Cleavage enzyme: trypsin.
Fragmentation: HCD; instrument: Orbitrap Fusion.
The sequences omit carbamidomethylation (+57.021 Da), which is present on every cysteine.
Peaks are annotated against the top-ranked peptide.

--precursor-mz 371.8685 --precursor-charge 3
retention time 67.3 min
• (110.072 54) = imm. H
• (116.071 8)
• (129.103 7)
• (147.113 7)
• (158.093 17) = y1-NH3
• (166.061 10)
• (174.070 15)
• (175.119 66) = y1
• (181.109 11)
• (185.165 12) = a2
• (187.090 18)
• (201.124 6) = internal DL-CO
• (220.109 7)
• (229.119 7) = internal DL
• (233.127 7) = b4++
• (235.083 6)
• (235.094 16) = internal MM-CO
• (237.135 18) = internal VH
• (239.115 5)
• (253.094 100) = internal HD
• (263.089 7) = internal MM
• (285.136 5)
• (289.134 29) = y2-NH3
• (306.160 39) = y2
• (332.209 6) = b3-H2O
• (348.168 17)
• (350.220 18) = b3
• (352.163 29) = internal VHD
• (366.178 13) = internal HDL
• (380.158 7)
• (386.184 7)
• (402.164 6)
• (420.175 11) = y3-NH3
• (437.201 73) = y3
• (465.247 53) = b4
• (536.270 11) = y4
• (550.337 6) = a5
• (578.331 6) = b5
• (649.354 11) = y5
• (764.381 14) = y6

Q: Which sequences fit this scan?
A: LVHDLVMMR
Chance of being right: 99%

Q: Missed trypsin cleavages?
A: Zero missed sites.

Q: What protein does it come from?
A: L-lysine 2,3-aminomutase (kamA, Q8RHX4), residues 277 to 285.

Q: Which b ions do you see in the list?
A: b3, b4 and b5.